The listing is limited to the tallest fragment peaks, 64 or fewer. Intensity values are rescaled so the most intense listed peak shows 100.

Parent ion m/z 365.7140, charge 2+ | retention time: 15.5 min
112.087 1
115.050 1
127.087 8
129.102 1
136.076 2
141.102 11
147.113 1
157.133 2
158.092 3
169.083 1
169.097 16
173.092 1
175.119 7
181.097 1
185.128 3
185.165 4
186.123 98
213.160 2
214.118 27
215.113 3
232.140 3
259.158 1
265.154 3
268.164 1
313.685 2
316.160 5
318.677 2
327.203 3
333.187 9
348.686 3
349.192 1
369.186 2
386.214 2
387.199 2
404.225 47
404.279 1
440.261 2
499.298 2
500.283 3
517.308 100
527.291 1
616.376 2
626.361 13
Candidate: NVIATGR (confidence 0.99)
PTMs: none | Molecular formula: C30H55N11O10 | Monoisotopic mass: 729.4133 Da | Bonds covered: 6 of 6 | Measured neutral mass: 729.413 Da | Order not shown by the fragments: none
Peaks accounted for: {"517.308": "y5+", "186.123": "a2+", "404.225": "y4+", "214.118": "b2+", "333.187": "y3+", "175.119": "y1+", "316.160": "y3-NH3+", "185.165": "int VI-CO", "158.092": "y1-NH3+", "232.140": "y2+", "215.113": "y2-NH3+", "327.203": "b3+", "500.283": "y5-NH3+", "185.128": "int IA", "387.199": "y4-NH3+", "157.133": "int IA-CO", "386.214": "y4-H2O+", "616.376": "y6+", "499.298": "y5-H2O+", "213.160": "int VI", "259.158": "y5++", "112.087": "imm(R-NH3)", "173.092": "int AT"}

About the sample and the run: Organism(s): Marchantia polymorpha. The sample: run type: fraction series; material: thallus with rhizoids; pooled conditions: Tak-1, Tak-2, Mpfer-1, Mpmri-1; extract: strong cation exchange fractionation; fraction: SCX fraction 5. Proteins were proteolysed with trypsin. Recorded with HCD fragmentation (instrument: Q Exactive Plus).